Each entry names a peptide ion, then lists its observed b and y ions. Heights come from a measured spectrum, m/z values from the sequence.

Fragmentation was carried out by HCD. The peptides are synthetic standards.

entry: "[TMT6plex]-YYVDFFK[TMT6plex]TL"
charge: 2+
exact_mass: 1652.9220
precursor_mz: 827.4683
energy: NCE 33
mz_values: [233.150, 393.234, 556.297, 590.407, 655.365, 711.397, 737.476, 761.921, 770.392, 884.544, 917.461, 999.571, 1064.529, 1098.640, 1261.703]
intensity_values: [2, 67, 44, 28, 29, 72, 19, 42, 100, 70, 20, 33, 17, 23, 37]
ion: ["y2", "b1", "b2", "y3", "b3", "b7++", "y4", "b8++", "b4", "y5", "b5", "y6", "b6", "y7", "y8"]

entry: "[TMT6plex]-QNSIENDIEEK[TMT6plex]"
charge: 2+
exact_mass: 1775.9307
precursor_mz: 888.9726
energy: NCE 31
mz_values: [358.229, 376.276, 472.272, 505.318, 559.304, 634.361, 672.388, 747.445, 801.430, 862.472, 915.473, 976.515, 1030.500, 1105.557, 1143.584, 1218.641, 1272.627, 1305.674, 1401.670, 1419.716]
intensity_values: [56, 67, 25, 55, 30, 32, 44, 100, 46, 19, 7, 39, 100, 45, 20, 21, 39, 10, 42, 53]
ion: ["b1", "y1", "b2", "y2", "b3", "y3", "b4", "y4", "b5", "y5", "b6", "y6", "b7", "y7", "b8", "y8", "b9", "y9", "b10", "y10"]

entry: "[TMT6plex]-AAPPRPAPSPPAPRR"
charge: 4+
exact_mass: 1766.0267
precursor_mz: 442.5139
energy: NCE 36
mz_values: [175.119, 214.640, 293.172, 298.685, 301.207, 347.211, 361.729, 372.244, 390.727, 410.256, 428.273, 439.254, 445.774, 465.937, 469.297, 474.772, 489.616, 494.301, 499.310, 523.299, 531.646, 537.817, 586.343, 596.363, 634.869, 649.876, 670.388, 693.415, 698.402, 718.914, 733.921, 780.448, 877.500]
intensity_values: [30, 7, 2, 8, 10, 35, 24, 54, 4, 3, 15, 28, 54, 6, 6, 9, 6, 3, 6, 34, 3, 100, 2, 27, 1, 2, 2, 9, 7, 1, 5, 3, 4]
ion: ["y1", "y3++", "y8+++", "y5++", "b1", "y6++", "b5++", "b2", "y7++", "b6++", "y3", "y8++", "b7++", "y13+++", "b3", "y9++", "y14+++", "b8++", "y4", "y10++", "b14+++", "b9++", "b10++", "y5", "b11++", "y12++", "b12++", "y6", "y13++", "b13++", "y14++", "y7", "y8"]

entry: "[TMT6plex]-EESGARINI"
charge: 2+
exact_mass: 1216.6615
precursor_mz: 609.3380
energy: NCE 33
mz_values: [246.145, 359.213, 430.227, 486.769, 488.255, 543.791, 575.287, 632.309, 643.389, 703.346, 730.421, 859.463]
intensity_values: [23, 42, 100, 31, 49, 54, 23, 36, 10, 33, 31, 53]
ion: ["y2", "b1", "b6++", "b7++", "b2", "b8++", "b3", "b4", "y6", "b5", "y7", "y8"]

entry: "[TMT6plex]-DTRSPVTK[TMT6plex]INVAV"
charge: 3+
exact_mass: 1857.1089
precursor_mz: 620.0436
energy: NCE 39
mz_values: [118.086, 189.123, 301.677, 345.197, 393.719, 443.253, 446.245, 487.316, 493.777, 515.319, 602.346, 689.378, 728.948, 757.467, 785.969, 872.577, 973.624, 986.547, 1256.778]
intensity_values: [13, 17, 44, 100, 1, 5, 10, 4, 4, 24, 4, 2, 6, 32, 21, 2, 4, 6, 2]
ion: ["y1", "y2", "b3++", "b1", "b5++", "b6++", "b2", "y7++", "b7++", "y5", "b3", "b4", "b9++", "y12++", "b10++", "y6", "y7", "b7", "y10"]

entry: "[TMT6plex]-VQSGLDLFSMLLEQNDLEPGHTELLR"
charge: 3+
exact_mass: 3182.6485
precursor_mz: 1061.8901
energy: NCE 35
mz_values: [175.119, 288.203, 329.239, 401.287, 457.297, 461.759, 530.330, 544.329, 601.351, 631.377, 714.435, 768.436, 825.458, 829.462, 922.510, 942.546, 1051.553, 1089.614, 1164.637, 1176.646, 1279.664, 1307.687, 1393.707, 1420.771, 1521.766, 1533.855, 1650.808, 1662.897, 1763.892]
intensity_values: [18, 4, 9, 7, 7, 14, 5, 5, 7, 11, 12, 7, 7, 77, 100, 49, 21, 23, 19, 25, 18, 21, 21, 18, 11, 7, 16, 7, 9]
ion: ["y1", "y2", "b1", "y3", "b2", "y8++", "y4", "b3", "b4", "y5", "b5", "y6", "y7", "b6", "y8", "b7", "y9", "b8", "y10", "b9", "y11", "b10", "y12", "b11", "y13", "b12", "y14", "b13", "y15"]

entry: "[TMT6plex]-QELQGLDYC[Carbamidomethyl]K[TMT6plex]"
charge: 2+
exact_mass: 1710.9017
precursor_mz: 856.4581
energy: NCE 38
mz_values: [358.229, 376.276, 487.271, 536.306, 600.355, 699.370, 728.414, 785.435, 814.397, 898.520, 927.481, 984.502, 1013.547, 1112.561, 1176.610, 1225.645, 1336.641, 1354.687]
intensity_values: [61, 37, 100, 29, 38, 55, 30, 20, 17, 8, 5, 20, 28, 5, 4, 5, 2, 5]
ion: ["b1", "y1", "b2", "y2", "b3", "y3", "b4", "b5", "y4", "b6", "y5", "y6", "b7", "y7", "b8", "y8", "b9", "y9"]

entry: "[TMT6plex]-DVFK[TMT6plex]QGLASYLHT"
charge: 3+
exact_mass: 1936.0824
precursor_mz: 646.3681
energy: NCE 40
mz_values: [120.066, 257.124, 345.197, 370.208, 444.266, 474.800, 538.829, 567.340, 591.334, 623.882, 659.400, 702.916, 784.448, 840.990, 948.592, 1133.672, 1317.793]
intensity_values: [3, 41, 24, 2, 14, 19, 20, 67, 9, 70, 77, 100, 16, 3, 2, 5, 2]
ion: ["y1", "y2", "b1", "y3", "b2", "b4++", "b5++", "b6++", "b3", "b7++", "b8++", "b9++", "b10++", "b11++", "b4", "b6", "b8"]